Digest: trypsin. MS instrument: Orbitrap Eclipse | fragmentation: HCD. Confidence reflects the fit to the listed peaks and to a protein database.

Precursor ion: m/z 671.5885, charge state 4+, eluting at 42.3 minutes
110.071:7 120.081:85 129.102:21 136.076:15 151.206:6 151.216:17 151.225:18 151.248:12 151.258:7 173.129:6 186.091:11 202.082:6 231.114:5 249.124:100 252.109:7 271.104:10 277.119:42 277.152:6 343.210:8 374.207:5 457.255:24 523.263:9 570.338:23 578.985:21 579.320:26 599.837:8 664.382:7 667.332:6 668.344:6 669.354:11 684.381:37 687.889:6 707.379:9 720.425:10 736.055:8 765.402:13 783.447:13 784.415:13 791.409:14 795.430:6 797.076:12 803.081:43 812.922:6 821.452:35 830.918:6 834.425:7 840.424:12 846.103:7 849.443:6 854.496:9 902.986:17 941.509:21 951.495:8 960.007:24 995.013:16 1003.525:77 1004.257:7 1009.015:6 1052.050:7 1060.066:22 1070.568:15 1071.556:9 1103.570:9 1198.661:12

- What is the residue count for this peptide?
  Its length is 25 residues.

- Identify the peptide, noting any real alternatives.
  * FEGGSSLSNYSDLKKESAVNLNAPR | near certain, 99%

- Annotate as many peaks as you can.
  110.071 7 unassigned
120.081 85 immonium F
129.102 21 unassigned
136.076 15 immonium Y
151.206 6 unassigned
151.216 17 unassigned
151.225 18 unassigned
151.248 12 unassigned
151.258 7 unassigned
173.129 6 unassigned
186.091 11 unassigned
202.082 6 int SN
231.114 5 unassigned
249.124 100 a2
252.109 7 unassigned
271.104 10 unassigned
277.119 42 b2
277.152 6 unassigned
343.210 8 y3
374.207 5 unassigned
457.255 24 y4
523.263 9 unassigned
570.338 23 y5
578.985 21 unassigned
579.320 26 unassigned
599.837 8 y11++
664.382 7 unassigned
667.332 6 b19+++
668.344 6 unassigned
669.354 11 y18+++
684.381 37 y6
687.889 6 unassigned
707.379 9 unassigned
720.425 10 y13++
736.055 8 y20+++
765.402 13 unassigned
783.447 13 y7
784.415 13 unassigned
791.409 14 unassigned
795.430 6 unassigned
797.076 12 unassigned
803.081 43 y23+++
812.922 6 unassigned
821.452 35 y15++
830.918 6 unassigned
834.425 7 unassigned
840.424 12 unassigned
846.103 7 y24+++
849.443 6 unassigned
854.496 9 y8
902.986 17 y16++
941.509 21 y9
951.495 8 y17-NH3++
960.007 24 y17++
995.013 16 y18-NH3++
1003.525 77 y18++
1004.257 7 unassigned
1009.015 6 unassigned
1052.050 7 unassigned
1060.066 22 y19++
1070.568 15 y10
1071.556 9 unassigned
1103.570 9 y20++
1198.661 12 y11

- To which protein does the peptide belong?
  FYVE, RhoGEF and PH domain-containing protein 4 (FGD4, Q96M96), residues 27 to 51.

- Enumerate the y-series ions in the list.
  y3, y4, y5, y6, y7, y8, y9, y10, y11, y13, y15, y16, y17, y18, y19, y20, y23 and y24.

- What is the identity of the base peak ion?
  It is a2 at m/z 249.124: the first 2 residues (FE), charge 1+, minus CO.